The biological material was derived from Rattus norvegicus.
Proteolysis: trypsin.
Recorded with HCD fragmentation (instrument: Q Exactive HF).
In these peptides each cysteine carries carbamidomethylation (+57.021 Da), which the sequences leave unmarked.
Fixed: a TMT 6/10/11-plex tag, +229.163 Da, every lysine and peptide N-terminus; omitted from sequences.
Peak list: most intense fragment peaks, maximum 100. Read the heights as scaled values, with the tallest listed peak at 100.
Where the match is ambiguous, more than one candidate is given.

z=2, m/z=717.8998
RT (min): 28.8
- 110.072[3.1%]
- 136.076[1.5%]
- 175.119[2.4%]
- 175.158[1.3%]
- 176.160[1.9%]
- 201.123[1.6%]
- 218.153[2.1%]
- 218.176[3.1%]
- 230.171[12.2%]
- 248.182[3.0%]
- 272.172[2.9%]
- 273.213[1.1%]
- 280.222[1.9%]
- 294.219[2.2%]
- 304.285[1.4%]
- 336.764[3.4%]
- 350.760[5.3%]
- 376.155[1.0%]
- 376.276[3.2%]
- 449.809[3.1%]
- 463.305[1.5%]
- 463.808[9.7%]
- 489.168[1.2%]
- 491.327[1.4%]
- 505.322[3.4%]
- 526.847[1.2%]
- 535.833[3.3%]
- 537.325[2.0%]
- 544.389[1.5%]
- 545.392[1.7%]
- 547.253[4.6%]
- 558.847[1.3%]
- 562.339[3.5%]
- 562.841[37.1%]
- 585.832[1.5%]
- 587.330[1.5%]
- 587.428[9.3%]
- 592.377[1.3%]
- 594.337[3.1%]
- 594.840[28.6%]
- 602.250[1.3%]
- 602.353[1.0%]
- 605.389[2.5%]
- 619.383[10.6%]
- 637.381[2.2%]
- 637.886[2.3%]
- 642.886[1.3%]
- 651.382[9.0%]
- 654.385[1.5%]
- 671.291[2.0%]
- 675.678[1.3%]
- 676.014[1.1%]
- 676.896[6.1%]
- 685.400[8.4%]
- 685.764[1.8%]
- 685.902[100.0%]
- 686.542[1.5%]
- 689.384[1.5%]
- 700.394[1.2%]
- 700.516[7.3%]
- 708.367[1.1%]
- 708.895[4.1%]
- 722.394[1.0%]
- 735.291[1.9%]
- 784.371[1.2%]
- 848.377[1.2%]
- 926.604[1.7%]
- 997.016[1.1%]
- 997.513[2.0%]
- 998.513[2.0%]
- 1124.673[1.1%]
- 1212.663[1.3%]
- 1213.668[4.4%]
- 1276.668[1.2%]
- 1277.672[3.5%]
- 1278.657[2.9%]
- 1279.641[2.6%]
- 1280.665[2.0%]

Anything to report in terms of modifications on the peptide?
The answer is yes: oxidation on M5.

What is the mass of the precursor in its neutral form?
Mass (neutral) 1433.785 Da, computed as (m/z − 1.00728) × 2.

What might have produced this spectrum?
KLPEM(+15.99)DID - firm

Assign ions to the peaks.
230.171: whole tag
376.155: internal M(+15.99)DI
463.808: b4 2+
489.168: internal PEM(+15.99)D
537.325: b5 2+
585.832: b6-H2O 2+
587.428: b1
594.840: b6 2+
602.250: internal PEM(+15.99)DI
651.382: b7 2+
671.291: y6-CH4SO
685.902: precursor-CH4SO 2+
700.516: b2
708.895: precursor-H2O 2+
735.291: y6
784.371: y7-CH4SO
848.377: y7
926.604: b4
1124.673: b6-CH4SO

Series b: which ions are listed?
b1, b2, b4, b5, b6 and b7.

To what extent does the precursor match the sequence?
With a calculated m/z of 717.8994, the error comes to +0.6 ppm.